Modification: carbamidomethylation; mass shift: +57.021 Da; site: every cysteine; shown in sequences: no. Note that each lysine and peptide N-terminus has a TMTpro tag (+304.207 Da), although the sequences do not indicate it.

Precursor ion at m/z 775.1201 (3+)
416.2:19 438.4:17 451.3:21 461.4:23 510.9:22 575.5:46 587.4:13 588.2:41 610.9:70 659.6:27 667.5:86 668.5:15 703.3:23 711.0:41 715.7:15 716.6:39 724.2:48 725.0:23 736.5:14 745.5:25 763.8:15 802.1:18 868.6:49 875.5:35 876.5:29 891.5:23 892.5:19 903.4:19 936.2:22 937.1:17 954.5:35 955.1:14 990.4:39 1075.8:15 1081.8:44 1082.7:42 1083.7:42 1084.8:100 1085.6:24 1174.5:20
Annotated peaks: 416.2 -> y4, 461.4 -> b3++, 510.9 -> b4++, 575.5 -> b5++, 588.2 -> y6, 610.9 -> b6++, 667.5 -> b7++, 703.3 -> y7, 711.0 -> b8++, 745.5 -> b9-H2O++, 802.1 -> b10-H2O++, 868.6 -> b11++, 903.4 -> y9, 954.5 -> b13++, 990.4 -> y10, 1174.5 -> y12
Candidates, best first:
1. KLAVEALSSLDGDLAGR	0.99
Mods: only the fixed ones
Chemical formula: C89[13C]14H177N23[15N]4O32
Calculated monoisotopic mass: 2322.3404 Da
Precursor error: -0.8 ppm
Bonds covered: 9 of 16
Taxon: Homo sapiens
Cleavage: one end was not made by the enzyme

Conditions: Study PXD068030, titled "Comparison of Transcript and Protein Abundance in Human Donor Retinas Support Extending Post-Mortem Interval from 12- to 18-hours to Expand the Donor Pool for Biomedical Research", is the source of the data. Taxon: Homo sapiens. Sample conditions: material: retina (macular punch inferior to fovea); mixed in multiplex: post-mortem interval 12 h and 18 h, 7 donors; fraction: high pH fraction 31% acetonitrile. Peptides were generated by digestion with trypsin. MS/MS on Orbitrap Eclipse, fragmentation by CID. MS2 resolution: low (0.5 m/z tolerance).